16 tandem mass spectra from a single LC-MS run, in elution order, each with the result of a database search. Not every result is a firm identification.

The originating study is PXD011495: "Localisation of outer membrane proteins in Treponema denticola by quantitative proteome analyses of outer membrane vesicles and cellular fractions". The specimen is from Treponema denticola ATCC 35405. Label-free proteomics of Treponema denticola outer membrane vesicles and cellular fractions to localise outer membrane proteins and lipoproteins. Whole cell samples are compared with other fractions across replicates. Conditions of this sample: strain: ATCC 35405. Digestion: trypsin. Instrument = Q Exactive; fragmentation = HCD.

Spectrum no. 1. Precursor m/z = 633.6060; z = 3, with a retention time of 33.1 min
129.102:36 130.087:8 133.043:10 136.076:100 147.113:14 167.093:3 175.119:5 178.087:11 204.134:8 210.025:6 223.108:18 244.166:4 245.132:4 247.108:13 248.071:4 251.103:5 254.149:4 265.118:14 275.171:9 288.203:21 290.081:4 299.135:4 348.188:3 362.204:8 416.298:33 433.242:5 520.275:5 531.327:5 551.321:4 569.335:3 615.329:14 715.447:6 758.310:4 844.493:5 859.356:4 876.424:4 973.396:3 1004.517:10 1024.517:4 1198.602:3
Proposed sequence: YSC[Carbamidomethyl]EC[Carbamidomethyl]GHC[Carbamidomethyl]EALDLRK picked at isotope +1
Chance of being right: 99%
Share of listed intensity explained: 62%; Protein: Lysine--tRNA ligase (lysS, Q73JY6); Observed mass: 1897.796 Da (M+1 peak); Order not shown by the fragments: Y1-S2, C3-C5, G6-H7, A10-L11, L13-R14
Assignments: y1-18 = 129.102, y1-17 = 130.087, immonium C(cam) = 133.043, immonium Y = 136.076, y1 = 147.113, a2 = 223.108, SC[Carbamidomethyl] internal = 248.071, b2 = 251.103, C[Carbamidomethyl]E internal = 290.081, y3 = 416.298, y4 = 531.327, y6 = 715.447, y7 = 844.493, y14-17^2 = 859.356, y8 = 1004.517, y10 = 1198.602

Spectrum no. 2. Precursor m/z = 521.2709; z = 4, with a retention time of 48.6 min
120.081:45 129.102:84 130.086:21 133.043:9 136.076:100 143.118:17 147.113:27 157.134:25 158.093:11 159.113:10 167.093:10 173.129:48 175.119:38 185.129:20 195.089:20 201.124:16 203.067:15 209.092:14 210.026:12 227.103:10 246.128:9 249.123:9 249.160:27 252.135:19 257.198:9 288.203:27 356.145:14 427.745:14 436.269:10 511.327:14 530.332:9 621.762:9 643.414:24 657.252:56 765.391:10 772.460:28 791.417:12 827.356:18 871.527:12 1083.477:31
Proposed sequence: SLGNC[Carbamidomethyl]IYISDSPEEIKKK picked at isotope +1
Chance of being right: 60%
Close rivals: none of these, probability 40%
Observed mass: 2081.054 Da (M+1 peak)
Assignments: y1-18 = 129.102, y1-17 = 130.086, immonium C(cam) = 133.043, immonium Y = 136.076, y1 = 147.113, a2 = 173.129, b2 = 201.124, y2-18 = 257.198, PEE internal = 356.145, y7-17^2 = 427.745, y7^2 = 436.269, y7 = 871.527

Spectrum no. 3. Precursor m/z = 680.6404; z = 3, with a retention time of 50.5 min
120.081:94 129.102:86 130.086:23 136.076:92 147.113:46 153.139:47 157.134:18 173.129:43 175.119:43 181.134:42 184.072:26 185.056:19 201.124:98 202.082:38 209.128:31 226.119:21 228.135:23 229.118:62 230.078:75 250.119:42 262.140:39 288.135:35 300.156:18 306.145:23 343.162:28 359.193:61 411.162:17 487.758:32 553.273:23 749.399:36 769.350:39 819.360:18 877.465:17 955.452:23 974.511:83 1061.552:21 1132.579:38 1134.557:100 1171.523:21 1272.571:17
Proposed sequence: NDINYFTSESVSEGHPDK picked at isotope +1
Chance of being right: 99%
Share of listed intensity explained: 44%; Protein: S-adenosylmethionine synthase (metK, Q73JR4); Observed mass: 2038.899 Da (M+1 peak); Order not shown by the fragments: N1-D2, N4-F6, S8-E9, S10-V11, S12-E13, G14-H15
Assignments: immonium F = 120.081, y1-18 = 129.102, y1-17 = 130.086, immonium Y = 136.076, y1 = 147.113, a2 = 202.082, b2 = 230.078, y2 = 262.140, b3 = 343.162, y3 = 359.193, SEGH internal = 411.162, y5 = 553.273, y7 = 769.350, y9 = 955.452, y11 = 1171.523, y12 = 1272.571

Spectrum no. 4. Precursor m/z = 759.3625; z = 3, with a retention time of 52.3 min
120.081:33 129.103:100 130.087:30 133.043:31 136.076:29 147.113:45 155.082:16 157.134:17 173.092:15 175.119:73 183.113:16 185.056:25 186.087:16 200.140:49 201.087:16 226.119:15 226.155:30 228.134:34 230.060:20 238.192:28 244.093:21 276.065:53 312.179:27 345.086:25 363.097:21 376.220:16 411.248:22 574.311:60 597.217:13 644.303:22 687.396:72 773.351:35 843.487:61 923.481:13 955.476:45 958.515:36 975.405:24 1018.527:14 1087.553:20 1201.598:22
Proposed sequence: DSPKESMAEVNEDGVIYVHR picked at isotope +1
Chance of being right: 99%
Share of listed intensity explained: 37%; Protein: Lipoprotein (TDE_2390, Q73JM7); Observed mass: 2275.066 Da (M+1 peak); Order not shown by the fragments: D1-E9, G14-V15
Assignments: immonium Y = 136.076, y1 = 175.119, b2-18 = 185.056, y2 = 312.179, y3 = 411.248, y4 = 574.311, y5 = 687.396, y7 = 843.487, y8 = 958.515, b9 = 975.405, y9 = 1087.553, y10 = 1201.598

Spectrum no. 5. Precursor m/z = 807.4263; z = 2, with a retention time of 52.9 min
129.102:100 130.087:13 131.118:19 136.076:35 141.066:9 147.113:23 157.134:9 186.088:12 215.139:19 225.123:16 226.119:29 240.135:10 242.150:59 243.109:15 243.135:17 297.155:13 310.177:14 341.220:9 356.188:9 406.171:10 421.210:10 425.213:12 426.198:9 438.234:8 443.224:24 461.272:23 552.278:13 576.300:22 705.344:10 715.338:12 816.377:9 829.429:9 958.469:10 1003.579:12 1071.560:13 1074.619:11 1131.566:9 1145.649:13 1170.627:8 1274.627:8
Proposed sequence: ANKEVLEIYNQYK picked at isotope +2
Chance of being right: 99%
Share of listed intensity explained: 45%; Protein: DNA-directed RNA polymerase subunit beta' (rpoC, Q73JJ8); Observed mass: 1612.838 Da (M+2 peak); Order not shown by the fragments: A1-N2, K3-E4, V5-I8
Assignments: y1-18 = 129.102, y1-17 = 130.087, immonium Y = 136.076, y1 = 147.113, b2 = 186.088, b3-17 = 297.155, y2 = 310.177, YNQ internal = 406.171, y3-17 = 421.210, b4-18 = 425.213, b4-17 = 426.198, y3 = 438.234, b4 = 443.224, y4 = 552.278, y5 = 715.338

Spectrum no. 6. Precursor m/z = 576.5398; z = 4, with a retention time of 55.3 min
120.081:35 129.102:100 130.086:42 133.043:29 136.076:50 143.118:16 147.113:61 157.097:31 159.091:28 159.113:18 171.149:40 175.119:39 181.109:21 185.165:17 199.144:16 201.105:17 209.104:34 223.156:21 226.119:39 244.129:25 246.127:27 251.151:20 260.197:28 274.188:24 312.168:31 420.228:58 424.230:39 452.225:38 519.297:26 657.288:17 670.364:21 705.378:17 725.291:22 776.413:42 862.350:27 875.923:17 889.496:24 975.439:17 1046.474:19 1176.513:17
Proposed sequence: VGSVAHPMTEEHHIAWVC[Carbamidomethyl]LK picked at isotope +2
Chance of being right: 99%
Share of listed intensity explained: 57%; Protein: Desulfoferrodoxin/neelaredoxin (TDE_1754, Q73LV8); Observed mass: 2302.130 Da (M+2 peak); Order not shown by the fragments: V1-G2, V4-H6, P7-H13
Assignments: a2 = 129.102, y1-17 = 130.086, immonium C(cam) = 133.043, y1 = 147.113, b2 = 157.097, immonium W = 159.091, AH-28 internal = 181.109, AH internal = 209.104, HI-28 internal = 223.156, b3-18 = 226.119, b3 = 244.129, HI internal = 251.151, y2 = 260.197, y3 = 420.228, y4 = 519.297, y5 = 705.378, PMTEEH internal = 725.291, y6 = 776.413, y14^2 = 875.923, y7 = 889.496

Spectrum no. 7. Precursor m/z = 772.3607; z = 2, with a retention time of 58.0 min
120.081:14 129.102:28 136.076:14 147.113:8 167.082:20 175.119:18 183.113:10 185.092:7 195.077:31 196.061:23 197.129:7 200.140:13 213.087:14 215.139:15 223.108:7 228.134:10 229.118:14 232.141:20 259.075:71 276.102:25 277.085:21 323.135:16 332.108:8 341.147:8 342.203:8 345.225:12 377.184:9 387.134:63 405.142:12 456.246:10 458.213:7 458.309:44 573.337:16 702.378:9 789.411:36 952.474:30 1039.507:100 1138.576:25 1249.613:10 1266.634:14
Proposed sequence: EM[Oxidation]QVSYSEDLLGR picked at isotope +1
Chance of being right: 99%
Share of listed intensity explained: 74%; Protein: V-type ATP synthase beta chain (atpB, Q73M29); Observed mass: 1542.707 Da (M+1 peak); Order not shown by the fragments: E1-M2
Assignments: immonium Y = 136.076, y1 = 175.119, QV-28 internal = 200.140, b2-64 = 213.087, QV internal = 228.134, DL internal = 229.118, y2 = 232.141, b2-18 = 259.075, M[Oxidation]Q internal = 276.102, b2 = 277.085, SED internal = 332.108, b3-64 = 341.147, DLL internal = 342.203, y3 = 345.225, b3-18 = 387.134, b3 = 405.142, y4 = 458.309, y5 = 573.337, y6 = 702.378, y7 = 789.411, y8 = 952.474, y9 = 1039.507, y10 = 1138.576, y11-17 = 1249.613, y11 = 1266.634

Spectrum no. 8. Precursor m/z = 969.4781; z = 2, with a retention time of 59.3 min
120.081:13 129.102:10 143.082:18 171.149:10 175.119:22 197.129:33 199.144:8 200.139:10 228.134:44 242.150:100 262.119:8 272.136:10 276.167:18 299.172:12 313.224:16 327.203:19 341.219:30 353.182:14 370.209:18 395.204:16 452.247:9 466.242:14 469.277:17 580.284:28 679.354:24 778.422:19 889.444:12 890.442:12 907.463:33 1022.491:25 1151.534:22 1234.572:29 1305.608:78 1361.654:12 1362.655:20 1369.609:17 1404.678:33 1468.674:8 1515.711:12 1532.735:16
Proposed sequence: AAVVQVAM[Oxidation]EDEVVNAGYR picked at isotope +1
Chance of being right: 99%
Share of listed intensity explained: 79%; Protein: PpiC domain-containing protein (TDE_2526, Q73JW1); Observed mass: 1936.942 Da (M+1 peak); Order not shown by the fragments: A7-M8, G16-Y17
Assignments: b2 = 143.082, VV-28 internal = 171.149, y1 = 175.119, VV internal = 199.144, VQ-28 internal = 200.139, VQ internal = 228.134, b3 = 242.150, QVA internal = 299.172, a4 = 313.224, VVQ internal = 327.203, b4 = 341.219, y3 = 395.204, b5-17 = 452.247, y4 = 466.242, b5 = 469.277, y5 = 580.284, y6 = 679.354, y7 = 778.422, y8-17 = 890.442, y8 = 907.463, y9 = 1022.491, y10 = 1151.534, y11-64 = 1234.572, y12-64 = 1305.608, y12 = 1369.609, y13-64 = 1404.678, y13 = 1468.674, y14-64 = 1532.735

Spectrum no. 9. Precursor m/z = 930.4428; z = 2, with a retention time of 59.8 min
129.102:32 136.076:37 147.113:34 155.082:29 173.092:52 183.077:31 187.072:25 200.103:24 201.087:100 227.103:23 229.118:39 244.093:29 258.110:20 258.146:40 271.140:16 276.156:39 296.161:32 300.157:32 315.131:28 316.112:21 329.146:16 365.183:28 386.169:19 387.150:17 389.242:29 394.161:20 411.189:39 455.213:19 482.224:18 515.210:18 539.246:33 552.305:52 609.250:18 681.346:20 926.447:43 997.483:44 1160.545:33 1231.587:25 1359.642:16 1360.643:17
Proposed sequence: EALDAGAAYAGSTEYIEK picked at isotope +1
Chance of being right: 99%
Share of listed intensity explained: 81%; Protein: Large ribosomal subunit protein uL1 (rplA, Q73JJ4); Observed mass: 1858.871 Da (M+1 peak); Order not shown by the fragments: E1-A2, L3-A5, G6-A7, G11-T13
Assignments: y1-18 = 129.102, immonium Y = 136.076, y1 = 147.113, a2 = 173.092, b2-18 = 183.077, DA internal = 187.072, AGA internal = 200.103, b2 = 201.087, LD internal = 229.118, DAG internal = 244.093, y2-18 = 258.146, AGAA internal = 271.140, y2 = 276.156, b3-18 = 296.161, ALD internal = 300.157, DAGA internal = 315.131, y3 = 389.242, TEY internal = 394.161, b4-18 = 411.189, b5-18 = 482.224, b6-18 = 539.246, y4 = 552.305, y5 = 681.346, y8 = 926.447, y9 = 997.483, y10 = 1160.545, y11 = 1231.587, y13 = 1359.642, y13 M+1 = 1360.643

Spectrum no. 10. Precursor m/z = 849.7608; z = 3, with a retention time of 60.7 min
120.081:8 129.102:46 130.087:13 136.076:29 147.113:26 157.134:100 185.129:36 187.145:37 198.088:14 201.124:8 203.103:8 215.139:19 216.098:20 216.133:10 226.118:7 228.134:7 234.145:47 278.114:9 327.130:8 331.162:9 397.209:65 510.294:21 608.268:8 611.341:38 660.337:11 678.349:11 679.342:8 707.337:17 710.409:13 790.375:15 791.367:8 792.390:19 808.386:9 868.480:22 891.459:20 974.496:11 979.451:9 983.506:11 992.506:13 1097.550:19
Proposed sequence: AISDKYNVTINTENDGTVTIYSK picked at isotope +1
Chance of being right: 98%
Share of listed intensity explained: 87%; Protein: Polyribonucleotide nucleotidyltransferase (pnp, Q73NW1); Observed mass: 2546.261 Da (M+1 peak); Order not shown by the fragments: A1-I2, S3-Y6, I10-E13, G16-T17
Assignments: y1-18 = 129.102, y1-17 = 130.087, immonium Y = 136.076, y1 = 147.113, a2 = 157.134, b2 = 185.129, TI-28 internal = 187.145, NT-18 internal = 198.088, IS internal = 201.124, TI internal = 215.139, NT internal = 216.098, y2-18 = 216.133, IN internal = 228.134, y2 = 234.145, YN internal = 278.114, b6-17^2 = 331.162, y3 = 397.209, y4 = 510.294, y5 = 611.341, b6-18 = 660.337, b6 = 678.349, y6 = 710.409, b7 = 792.390, y8 = 868.480, b8 = 891.459, b9-18 = 974.496, y9 = 983.506, b9 = 992.506, y10 = 1097.550

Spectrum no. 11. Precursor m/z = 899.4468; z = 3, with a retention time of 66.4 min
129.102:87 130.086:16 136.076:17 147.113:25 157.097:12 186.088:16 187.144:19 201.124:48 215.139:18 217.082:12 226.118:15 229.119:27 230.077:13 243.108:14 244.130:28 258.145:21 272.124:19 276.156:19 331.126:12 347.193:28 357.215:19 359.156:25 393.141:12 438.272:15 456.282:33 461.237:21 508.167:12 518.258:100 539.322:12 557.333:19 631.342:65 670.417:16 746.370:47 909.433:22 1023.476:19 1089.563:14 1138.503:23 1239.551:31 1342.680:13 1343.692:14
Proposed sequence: IDKVTIENASGVDITDNYDIGNAEK picked at isotope +2
Chance of being right: 99%
Share of listed intensity explained: 97%; Protein: Protease complex-associated polypeptide (prcA, F7ITJ4); Observed mass: 2695.319 Da (M+2 peak); Order not shown by the fragments: I1-D2, E7-D13
Assignments: y1-18 = 129.102, y1-17 = 130.086, immonium Y = 136.076, y1 = 147.113, GV internal = 157.097, NA internal = 186.088, TI-28 internal = 187.144, a2 = 201.124, TI internal = 215.139, TD internal = 217.082, b2 = 229.119, DN internal = 230.077, GNA internal = 243.108, DK internal = 244.130, y2-18 = 258.145, GVD internal = 272.124, y2 = 276.156, TDN internal = 331.126, y3 = 347.193, b3 = 357.215, SGVD internal = 359.156, DNY internal = 393.141, b4-18 = 438.272, b4 = 456.282, y4 = 461.237, DNYD internal = 508.167, y5 = 518.258, b5-18 = 539.322, b5 = 557.333, y6 = 631.342, b6 = 670.417, y7 = 746.370, y8 = 909.433, y9 = 1023.476, y10 = 1138.503, y11 = 1239.551, b13 = 1342.680, b13 M+1 = 1343.692

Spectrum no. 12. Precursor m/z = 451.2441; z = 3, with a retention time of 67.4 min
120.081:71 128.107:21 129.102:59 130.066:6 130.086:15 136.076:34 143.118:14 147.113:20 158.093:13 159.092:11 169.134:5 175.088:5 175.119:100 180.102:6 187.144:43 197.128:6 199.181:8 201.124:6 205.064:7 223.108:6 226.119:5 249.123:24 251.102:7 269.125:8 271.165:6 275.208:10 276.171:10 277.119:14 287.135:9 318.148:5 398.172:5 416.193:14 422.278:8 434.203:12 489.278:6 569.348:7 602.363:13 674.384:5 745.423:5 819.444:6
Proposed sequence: TLM[Oxidation]GISYFFKK picked at isotope +1
Chance of being right: 90%
Share of listed intensity explained: 45%; Protein: Long-chain-fatty-acid--CoA ligase, putative (TDE_0942, Q73P57); Observed mass: 1350.710 Da (M+1 peak); Order not shown by the fragments: T1-I5, S6-Y7
Assignments: immonium F = 120.081, y1-18 = 129.102, y1-17 = 130.086, immonium Y = 136.076, y1 = 147.113, a2 = 187.144, b2-18 = 197.128, y2 = 275.208, LM[Oxidation]G internal = 318.148, SYF internal = 398.172, y3 = 422.278, y4 = 569.348, y6 = 819.444

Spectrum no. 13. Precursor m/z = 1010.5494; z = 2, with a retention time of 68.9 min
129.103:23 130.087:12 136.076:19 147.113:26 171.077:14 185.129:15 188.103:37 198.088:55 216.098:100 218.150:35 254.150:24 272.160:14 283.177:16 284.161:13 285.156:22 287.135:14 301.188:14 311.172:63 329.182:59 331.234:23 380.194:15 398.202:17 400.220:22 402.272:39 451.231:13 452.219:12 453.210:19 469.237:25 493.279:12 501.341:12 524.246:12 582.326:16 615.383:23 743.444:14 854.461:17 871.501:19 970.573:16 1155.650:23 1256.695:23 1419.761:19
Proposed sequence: NTIASLYTGQVQQNVALAK picked at isotope +1
Chance of being right: 99%
Share of listed intensity explained: 83%; Protein: Oligopeptidase F (pepF, Q73JD6); Observed mass: 2019.084 Da (M+1 peak); Order not shown by the fragments: N1-T2, S5-L6, G9-Q10
Assignments: y1-18 = 129.103, y1-17 = 130.087, immonium Y = 136.076, y1 = 147.113, IA internal = 185.129, a2 = 188.103, b2-18 = 198.088, b2 = 216.098, y2 = 218.150, IAS-18 internal = 254.150, IAS internal = 272.160, GQV internal = 285.156, TGQ internal = 287.135, a3 = 301.188, b3-18 = 311.172, b3 = 329.182, y3 = 331.234, b4 = 400.220, y4 = 402.272, b5-18 = 469.237, y5 = 501.341, b6-18 = 582.326, y6 = 615.383, y7 = 743.444, y8 = 871.501, y9 = 970.573, y11 = 1155.650, y12 = 1256.695, y13 = 1419.761

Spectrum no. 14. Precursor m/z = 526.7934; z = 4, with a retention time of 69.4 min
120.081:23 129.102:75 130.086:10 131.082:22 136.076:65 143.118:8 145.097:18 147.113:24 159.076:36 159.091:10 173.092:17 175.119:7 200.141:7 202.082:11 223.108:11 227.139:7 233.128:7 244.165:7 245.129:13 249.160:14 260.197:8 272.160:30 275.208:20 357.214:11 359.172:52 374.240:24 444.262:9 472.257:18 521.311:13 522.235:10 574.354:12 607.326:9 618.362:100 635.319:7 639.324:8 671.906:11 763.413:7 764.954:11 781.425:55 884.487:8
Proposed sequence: ATNSAESVSIRDALIDAIKK picked at isotope +2
Chance of being right: 90%
Share of listed intensity explained: 24%; Protein: 5'-nucleotidase family protein (TDE_2257, Q73KG1); Observed mass: 2103.144 Da (M+2 peak); Order not shown by the fragments: A1-T2, N3-E6, S7-V8, S9-I15, D16-I18
Assignments: y1-18 = 129.102, y1-17 = 130.086, a2 = 145.097, y1 = 147.113, b2 = 173.092, y2 = 275.208, y5 = 574.354, y12^2 = 671.906, y14^2 = 764.954

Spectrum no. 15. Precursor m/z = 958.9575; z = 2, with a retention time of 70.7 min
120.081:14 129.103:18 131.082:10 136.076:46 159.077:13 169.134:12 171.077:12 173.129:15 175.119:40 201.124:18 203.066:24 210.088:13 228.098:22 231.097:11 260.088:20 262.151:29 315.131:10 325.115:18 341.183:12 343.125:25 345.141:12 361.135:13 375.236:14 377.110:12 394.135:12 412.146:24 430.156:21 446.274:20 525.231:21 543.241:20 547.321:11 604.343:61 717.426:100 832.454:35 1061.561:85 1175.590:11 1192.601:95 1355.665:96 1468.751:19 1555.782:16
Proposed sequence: SDGTSLYMTQDIGTAISR picked at isotope +1
Chance of being right: 99%
Share of listed intensity explained: 80%; Protein: Arginine--tRNA ligase (argS, Q73P28); Observed mass: 1915.900 Da (M+1 peak); Order not shown by the fragments: S1-D2, T9-Q10
Assignments: GT-28 internal = 131.082, immonium Y = 136.076, GT internal = 159.077, SL-28 internal = 173.129, y1 = 175.119, SL internal = 201.124, b2 = 203.066, b3 = 260.088, y2 = 262.151, b4-18 = 343.125, TQD internal = 345.141, b4 = 361.135, y3 = 375.236, b5-18 = 430.156, y4 = 446.274, b6-18 = 543.241, y5 = 547.321, y6 = 604.343, y7 = 717.426, y8 = 832.454, y10 = 1061.561, y11 = 1192.601, y12 = 1355.665, y13 = 1468.751, y14 = 1555.782

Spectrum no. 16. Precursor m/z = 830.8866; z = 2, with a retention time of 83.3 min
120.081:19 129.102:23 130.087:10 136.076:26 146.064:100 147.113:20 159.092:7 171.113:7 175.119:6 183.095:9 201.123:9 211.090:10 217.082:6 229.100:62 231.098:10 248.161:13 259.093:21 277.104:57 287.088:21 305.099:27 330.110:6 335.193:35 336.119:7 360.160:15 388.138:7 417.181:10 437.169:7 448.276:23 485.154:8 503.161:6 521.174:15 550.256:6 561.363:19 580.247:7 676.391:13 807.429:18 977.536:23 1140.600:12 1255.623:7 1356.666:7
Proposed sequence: [Acetyl]-MMTDYGLMDLLSTK
Chance of being right: 85%
Close rivals: none of these, probability 15%
Share of listed intensity explained: 76%; Protein: Oligoendopeptidase F, putative (TDE_2738, Q73J38); Observed mass: 1659.759 Da; Order not shown by the fragments: M1-M2, G6-L7
Assignments: y1-18 = 129.102, y1-17 = 130.087, immonium Y = 136.076, a1 = 146.064, y1 = 147.113, GL internal = 171.113, LS internal = 201.123, TD internal = 217.082, y2 = 248.161, a2 = 277.104, b2-18 = 287.088, b2 = 305.099, y3 = 335.193, DYG internal = 336.119, LMD internal = 360.160, b3-18 = 388.138, GLMD internal = 417.181, TDYG internal = 437.169, y4 = 448.276, b4-18 = 503.161, b4 = 521.174, y5 = 561.363, y6 = 676.391, y7 = 807.429, y9 = 977.536, y10 = 1140.600, y11 = 1255.623, y12 = 1356.666